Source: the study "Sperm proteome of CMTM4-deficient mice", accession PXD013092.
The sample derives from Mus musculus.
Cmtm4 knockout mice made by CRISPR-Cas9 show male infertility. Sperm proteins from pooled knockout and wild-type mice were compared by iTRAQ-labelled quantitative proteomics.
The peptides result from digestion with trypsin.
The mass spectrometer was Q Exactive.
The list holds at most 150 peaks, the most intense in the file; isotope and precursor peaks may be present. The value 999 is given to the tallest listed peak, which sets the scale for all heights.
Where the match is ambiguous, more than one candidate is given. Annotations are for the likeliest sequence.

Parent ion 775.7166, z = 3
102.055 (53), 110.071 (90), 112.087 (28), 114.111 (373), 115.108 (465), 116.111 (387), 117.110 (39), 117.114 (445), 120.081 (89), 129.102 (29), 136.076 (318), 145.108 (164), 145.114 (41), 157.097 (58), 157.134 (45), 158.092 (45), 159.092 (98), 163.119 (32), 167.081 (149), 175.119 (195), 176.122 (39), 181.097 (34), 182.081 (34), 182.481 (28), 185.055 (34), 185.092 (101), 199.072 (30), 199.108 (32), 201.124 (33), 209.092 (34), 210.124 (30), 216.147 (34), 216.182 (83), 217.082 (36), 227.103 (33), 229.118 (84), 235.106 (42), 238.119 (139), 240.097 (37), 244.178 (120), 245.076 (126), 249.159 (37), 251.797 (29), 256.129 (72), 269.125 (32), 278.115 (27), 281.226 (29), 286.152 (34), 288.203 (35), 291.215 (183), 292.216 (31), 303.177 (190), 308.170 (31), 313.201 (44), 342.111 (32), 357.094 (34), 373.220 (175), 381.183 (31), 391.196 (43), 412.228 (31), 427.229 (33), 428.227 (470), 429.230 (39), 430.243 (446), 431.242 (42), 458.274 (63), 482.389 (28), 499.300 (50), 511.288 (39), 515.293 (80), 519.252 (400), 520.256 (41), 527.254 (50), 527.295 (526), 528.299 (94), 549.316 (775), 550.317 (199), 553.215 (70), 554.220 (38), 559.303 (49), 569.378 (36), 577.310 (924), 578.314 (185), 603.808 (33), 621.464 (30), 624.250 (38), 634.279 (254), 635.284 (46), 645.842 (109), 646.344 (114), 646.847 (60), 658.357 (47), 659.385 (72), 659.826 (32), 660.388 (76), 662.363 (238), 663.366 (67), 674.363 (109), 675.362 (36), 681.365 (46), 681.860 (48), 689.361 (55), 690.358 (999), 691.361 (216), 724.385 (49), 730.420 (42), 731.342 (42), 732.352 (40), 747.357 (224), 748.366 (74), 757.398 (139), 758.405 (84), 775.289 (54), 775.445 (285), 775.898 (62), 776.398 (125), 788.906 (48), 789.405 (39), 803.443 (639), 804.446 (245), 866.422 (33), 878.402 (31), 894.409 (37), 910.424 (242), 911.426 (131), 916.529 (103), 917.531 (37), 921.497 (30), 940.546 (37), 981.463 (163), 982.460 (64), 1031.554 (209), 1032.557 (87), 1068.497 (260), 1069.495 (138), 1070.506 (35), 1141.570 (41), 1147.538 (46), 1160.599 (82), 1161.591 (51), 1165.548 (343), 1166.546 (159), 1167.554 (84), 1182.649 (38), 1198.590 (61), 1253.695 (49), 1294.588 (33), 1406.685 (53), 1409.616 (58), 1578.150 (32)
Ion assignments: 175.12 y1 +R, 303.18 y2 +Q, 519.25 y4 +SE, 634.28 y5 +D, 747.36 y6 +L, 910.42 y7 +Y, 981.46 y8 +A, 1068.50 y9 +S, 1165.55 y10 +P, 1294.59 y11 +E, 1409.62 y12 +D, 313.20 b2 +[iTRAQ4plex]-PA, 428.23 b3 +D, 527.30 b4 +V, 690.36 b5 +Y, 803.44 b6 +L, 916.53 b7 +I, 1031.55 b8 +D, 1160.60 b9 +E, 158.09 y1-NH3, 286.15 y2-NH3, 1147.54 y10-H2O, 499.30 a4, 662.36 a5, 775.45 a6, 157.10 int. PS-CO, 167.08 int. PS-H2O, 185.09 int. PS, 199.07 int. SE-H2O, 199.11 int. EP-CO, 201.12 int. ID-CO, 209.09 int. EP-H2O, 217.08 int. SE, 227.10 int. EP, 229.12 int. ID, 235.11 int. AY, 238.12 int. PSA-H2O, 245.08 int. DE, 256.13 int. PSA, 102.06 Imm-E, 112.09 Imm-R-NH3, 136.08 Imm-Y, 145.11 tag ion, 114.11 reporter, 115.11 reporter, 116.11 reporter, 117.11 reporter, 117.11 reporter, 176.12 y1 13C, 429.23 b3 13C, 520.26 y4 13C, 528.30 b4 13C, 635.28 y5 13C, 663.37 a5 13C, 691.36 b5 13C, 748.37 y6 13C, 804.45 b6 13C, 911.43 y7 13C, 917.53 b7 13C, 982.46 y8 13C, 1032.56 b8 13C, 1069.50 y9 13C, 1070.51 y9 13C2, 1166.55 y10 13C, 1167.55 y10 13C2
Candidate: [iTRAQ4plex]-PADVYLIDEPSAYLDSEQR - high, 99%
Molecular formula: C100[13C]3H157N24[15N]O36
Calculated mass: 2324.1294 Da
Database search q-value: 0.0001
Taxon: Mus musculus
Order taken from the database: P1-A2, S16-E17